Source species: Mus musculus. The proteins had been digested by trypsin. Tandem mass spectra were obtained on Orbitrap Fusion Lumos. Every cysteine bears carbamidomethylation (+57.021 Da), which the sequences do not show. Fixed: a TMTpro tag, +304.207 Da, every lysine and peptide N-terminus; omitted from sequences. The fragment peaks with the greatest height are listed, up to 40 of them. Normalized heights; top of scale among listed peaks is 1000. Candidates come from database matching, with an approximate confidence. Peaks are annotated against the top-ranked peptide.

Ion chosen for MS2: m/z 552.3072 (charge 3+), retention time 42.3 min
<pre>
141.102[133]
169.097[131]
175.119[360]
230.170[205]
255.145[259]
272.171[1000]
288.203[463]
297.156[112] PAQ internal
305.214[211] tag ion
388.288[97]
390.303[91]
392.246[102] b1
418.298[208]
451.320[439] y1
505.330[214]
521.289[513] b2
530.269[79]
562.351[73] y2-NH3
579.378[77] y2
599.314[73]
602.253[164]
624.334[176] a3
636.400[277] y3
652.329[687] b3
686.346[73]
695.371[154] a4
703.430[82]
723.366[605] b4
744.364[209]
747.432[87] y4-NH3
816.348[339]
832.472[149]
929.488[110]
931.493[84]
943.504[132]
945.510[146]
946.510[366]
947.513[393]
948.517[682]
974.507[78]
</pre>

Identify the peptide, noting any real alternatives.
SEMAPAQGQK
Estimated confidence: 99%

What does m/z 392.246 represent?
Peak m/z 392.246 -> b1: the first residue (S), charge 1+.

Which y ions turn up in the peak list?
y1, y2 and y3.